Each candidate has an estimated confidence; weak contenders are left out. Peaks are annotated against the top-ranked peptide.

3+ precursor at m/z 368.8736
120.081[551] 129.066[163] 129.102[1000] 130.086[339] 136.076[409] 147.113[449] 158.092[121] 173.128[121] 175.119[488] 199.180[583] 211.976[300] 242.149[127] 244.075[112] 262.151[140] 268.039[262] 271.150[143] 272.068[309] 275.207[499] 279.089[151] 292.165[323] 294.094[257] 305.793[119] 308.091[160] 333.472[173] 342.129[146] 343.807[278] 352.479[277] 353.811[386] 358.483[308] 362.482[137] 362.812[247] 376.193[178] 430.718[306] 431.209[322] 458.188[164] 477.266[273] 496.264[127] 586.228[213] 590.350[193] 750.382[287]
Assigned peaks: y1-H2O = 129.102; y1-NH3 = 130.086; y1 = 147.113; a2 = 199.180; y2 = 275.207; y7-H2O++ = 430.718; y7-NH3++ = 431.209; y4 = 477.266; y8++ = 496.264; y5 = 590.350; y6 = 750.382
Peptide matches:
#1 LIQC[Carbamidomethyl]LSDKK (firm, 99%)
Modified residues: carbamidomethylation on C4; Calculated mass: 1103.6009 Da; Precursor mass error: -1.7 ppm; Matched intensity: 39%; Bond coverage: 6 of 8; Measured neutral mass: 1103.599 Da

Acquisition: Material from Homo sapiens was analysed. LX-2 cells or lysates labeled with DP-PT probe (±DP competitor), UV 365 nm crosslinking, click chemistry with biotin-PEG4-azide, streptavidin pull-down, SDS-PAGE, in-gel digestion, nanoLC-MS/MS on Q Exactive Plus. Sample details: strain: LX-2; material: hepatic stellate cells (live-cell labeling); comparison: 20 µM DP-PT probe versus 20 µM DP-PT probe plus 100 µM DP. For digestion, trypsin was used. Ion dissociation was performed by HCD.